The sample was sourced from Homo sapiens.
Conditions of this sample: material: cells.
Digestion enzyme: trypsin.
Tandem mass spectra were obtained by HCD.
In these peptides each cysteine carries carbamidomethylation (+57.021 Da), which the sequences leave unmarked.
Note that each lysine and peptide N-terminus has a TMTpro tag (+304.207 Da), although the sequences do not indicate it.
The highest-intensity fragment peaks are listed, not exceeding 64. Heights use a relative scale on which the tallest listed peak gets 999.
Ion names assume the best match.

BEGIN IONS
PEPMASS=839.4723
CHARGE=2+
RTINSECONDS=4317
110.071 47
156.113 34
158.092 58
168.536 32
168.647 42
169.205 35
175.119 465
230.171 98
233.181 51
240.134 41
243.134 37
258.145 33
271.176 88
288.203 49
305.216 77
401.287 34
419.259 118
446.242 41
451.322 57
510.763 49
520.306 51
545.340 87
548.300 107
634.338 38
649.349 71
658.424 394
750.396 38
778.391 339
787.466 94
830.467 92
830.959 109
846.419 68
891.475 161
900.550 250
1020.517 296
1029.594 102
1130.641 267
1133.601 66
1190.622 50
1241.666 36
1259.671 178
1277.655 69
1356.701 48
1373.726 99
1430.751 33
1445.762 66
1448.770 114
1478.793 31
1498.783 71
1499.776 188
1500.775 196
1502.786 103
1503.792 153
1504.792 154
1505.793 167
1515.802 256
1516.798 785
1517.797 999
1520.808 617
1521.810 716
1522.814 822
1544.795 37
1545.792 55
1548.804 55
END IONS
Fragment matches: 175.12 (y1); 288.20 (y2); 401.29 (y3); 545.34 (y5); 658.42 (y6); 787.47 (y7); 900.55 (y8); 1029.59 (y9); 1130.64 (y10); 419.26 (b1); 548.30 (b2); 649.35 (b3); 778.39 (b4); 891.48 (b5); 1020.52 (b6); 1133.60 (b7); 1190.62 (b8); 1277.66 (b9); 158.09 (y1-17); 271.18 (y2-17); 1241.67 (y11-18); 520.31 (a2); 750.40 (a4); 830.47 (prec-18^2+); 830.96 (prec-17^2+); 240.13 (internal-LGS-18); 258.15 (internal-LGS); 305.22 (tag ion)
Likeliest peptide: NETEIELGSLLR
Certainty: near certain
Lower-ranked matches: -
Chemical formula: C66[13C]7H125N17[15N]2O25; Precursor mass error: +1.8 ppm; Explained intensity: 36%; Cleavages seen: 11 of 11; Species: Homo sapiens; Measured neutral mass: 1676.930 Da; Residues whose order the peaks leave open: none